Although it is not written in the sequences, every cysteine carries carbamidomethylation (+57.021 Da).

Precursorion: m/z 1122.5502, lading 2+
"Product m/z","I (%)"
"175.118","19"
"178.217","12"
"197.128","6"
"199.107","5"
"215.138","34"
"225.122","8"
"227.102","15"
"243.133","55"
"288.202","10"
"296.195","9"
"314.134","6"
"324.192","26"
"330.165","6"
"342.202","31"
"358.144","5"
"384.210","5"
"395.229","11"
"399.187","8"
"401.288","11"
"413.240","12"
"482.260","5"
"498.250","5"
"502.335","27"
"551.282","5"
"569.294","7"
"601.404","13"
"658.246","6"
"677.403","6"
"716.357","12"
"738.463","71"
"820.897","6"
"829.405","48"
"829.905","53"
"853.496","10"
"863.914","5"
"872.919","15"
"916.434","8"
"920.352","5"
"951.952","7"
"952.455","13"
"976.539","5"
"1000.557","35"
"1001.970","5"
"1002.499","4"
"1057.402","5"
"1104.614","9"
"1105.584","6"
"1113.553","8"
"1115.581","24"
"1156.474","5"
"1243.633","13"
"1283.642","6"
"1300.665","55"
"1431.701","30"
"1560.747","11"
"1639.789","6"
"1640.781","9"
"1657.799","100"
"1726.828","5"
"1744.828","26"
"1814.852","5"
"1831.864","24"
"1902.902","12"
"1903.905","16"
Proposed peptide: ELVASSPEMGQDFDHVTLLR
Probability: 99%
Mods: none; Explained intensity: 90%; Backbone bonds with an ion: 18 of 19; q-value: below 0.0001; Protein match: Spectrin beta chain, erythrocytic (SPTB, P11277); Species: Homo sapiens; Measured neutral mass: 2243.086 Da
Annotation: 1657.799 [y14] | 738.463 [y6] | 1300.665 [y11] | 243.133 [b2] | 829.905 [y14^2+ 13C] | 829.405 [y14^2+] | 1000.557 [y8] | 215.138 [a2] | 342.202 [b3] | 1431.701 [y12] | 502.335 [y4] | 324.192 [b3-H2O] | 1744.828 [y15] | 1115.581 [y9] | 1831.864 [y16] | 175.118 [y1] | 1903.905 [y17 13C] | 872.919 [y15^2+] | 227.102 [internal PE] | 601.404 [y5] | 1243.633 [y10] | 952.455 [y17^2+ 13C] | 716.357 [y12^2+] | 1902.902 [y17] | 413.240 [b4] | 401.288 [y3] | 1560.747 [y13] | 395.229 [b4-H2O] | 288.202 [y2] | 853.496 [y7] | 1640.781 [y14-NH3] | 916.434 [y16^2+] | 225.122 [b2-H2O] | 1113.553 [parent-H2O^2+] | 569.294 [b6-H2O] | 951.952 [y17^2+] | 1283.642 [y11-NH3] | 658.246 [internal PEMGQD] | 820.897 [y14-NH3^2+] | 1639.789 [y14-H2O] | 314.134 [internal SPE] | 199.107 [internal PE-CO] | 482.260 [b5-H2O] | 1814.852 [y16-NH3] | 358.144 [internal PEM] | 863.914 [y15-H2O^2+] | 1726.828 [y15-H2O]

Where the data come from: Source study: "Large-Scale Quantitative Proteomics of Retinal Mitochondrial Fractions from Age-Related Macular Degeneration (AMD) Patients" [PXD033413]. The biological material was derived from Homo sapiens. The sample: material: retinal pigment epithelium, organelle-enriched fraction; clinical group: no AMD (Minnesota Grading System stage 1). Cleavage enzyme: trypsin. Acquisition instrument: Orbitrap Fusion Lumos.